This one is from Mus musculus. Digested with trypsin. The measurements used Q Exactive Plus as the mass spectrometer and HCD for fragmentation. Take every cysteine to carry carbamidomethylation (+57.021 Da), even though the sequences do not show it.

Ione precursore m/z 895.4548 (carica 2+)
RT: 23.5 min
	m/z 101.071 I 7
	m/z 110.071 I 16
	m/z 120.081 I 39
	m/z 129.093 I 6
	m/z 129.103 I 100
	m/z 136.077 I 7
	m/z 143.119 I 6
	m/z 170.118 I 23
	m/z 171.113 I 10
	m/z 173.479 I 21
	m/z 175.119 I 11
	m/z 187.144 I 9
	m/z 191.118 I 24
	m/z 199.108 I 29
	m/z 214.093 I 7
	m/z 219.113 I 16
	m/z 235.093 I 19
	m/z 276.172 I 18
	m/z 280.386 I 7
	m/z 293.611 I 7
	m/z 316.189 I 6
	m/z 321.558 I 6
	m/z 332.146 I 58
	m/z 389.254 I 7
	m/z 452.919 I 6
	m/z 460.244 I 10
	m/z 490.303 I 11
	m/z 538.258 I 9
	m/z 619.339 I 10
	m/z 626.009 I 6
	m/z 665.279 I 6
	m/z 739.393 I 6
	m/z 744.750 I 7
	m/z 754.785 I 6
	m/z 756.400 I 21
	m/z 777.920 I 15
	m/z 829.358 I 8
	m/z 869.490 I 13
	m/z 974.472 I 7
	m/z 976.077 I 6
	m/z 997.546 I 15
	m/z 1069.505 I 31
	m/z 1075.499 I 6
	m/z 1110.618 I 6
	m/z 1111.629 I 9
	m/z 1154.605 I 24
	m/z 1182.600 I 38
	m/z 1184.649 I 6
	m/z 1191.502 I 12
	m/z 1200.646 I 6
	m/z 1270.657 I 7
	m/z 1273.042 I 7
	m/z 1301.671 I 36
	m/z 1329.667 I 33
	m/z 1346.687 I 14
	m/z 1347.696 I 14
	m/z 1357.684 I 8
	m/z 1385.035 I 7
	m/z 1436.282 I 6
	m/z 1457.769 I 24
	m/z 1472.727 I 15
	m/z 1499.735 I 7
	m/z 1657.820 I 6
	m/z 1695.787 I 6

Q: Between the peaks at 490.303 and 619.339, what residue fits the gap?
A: The observed gap, 129.036, agrees with the residue mass of glutamate (E), 129.043.

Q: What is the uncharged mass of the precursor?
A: 1788.895 Da, calculated as (m/z − 1.00728) × 2.

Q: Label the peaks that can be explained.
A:
y1: 175.119
y2: 389.254
y3: 490.303
y4: 619.339
y5: 756.400
y6: 869.490
y7: 997.546
y8: 1110.618
y9: 1270.657
y10: 1357.684
y11: 1472.727
b2: 219.113
a2: 191.118
imm(Q): 101.071
imm(H): 110.071
imm(F): 120.081

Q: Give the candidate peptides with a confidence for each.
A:
  AFVDSCLQLHETK(hib)R, 90%